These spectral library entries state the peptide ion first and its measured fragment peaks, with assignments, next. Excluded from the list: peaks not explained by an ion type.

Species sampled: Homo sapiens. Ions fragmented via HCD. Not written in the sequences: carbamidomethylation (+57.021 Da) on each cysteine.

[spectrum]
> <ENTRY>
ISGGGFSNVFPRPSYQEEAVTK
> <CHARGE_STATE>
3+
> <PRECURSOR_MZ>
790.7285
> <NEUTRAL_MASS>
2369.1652
# ProductMz	height %	label
173.1287	42.5	a2
183.1132	4.7	b2-18
201.1237	43.9	b2
202.0820	7.9	int. SN
205.0974	11.2	int. GF
240.1344	9.3	b3-18
248.1605	24.9	y2
418.2660	7.9	y4
702.8589	17.9	y12^2+
703.3607	18.2	y12^2+ isotope
776.3915	32.9	y13^2+
802.3789	4.3	b9-17
825.9258	14.0	y14^2+
882.9523	13.8	y15^2+
926.4667	38.9	y16^2+
999.9978	9.0	y17^2+
1000.5010	13.0	y17^2+ isotope
1028.5051	15.4	y18^2+
1057.0249	21.2	y19^2+
1085.5342	78.5	y20^2+
1120.5454	11.6	y21-17^2+
1129.0481	100.0	y21^2+
1151.5663	7.5	y10
1404.7178	10.8	y12
Conf.: 0.99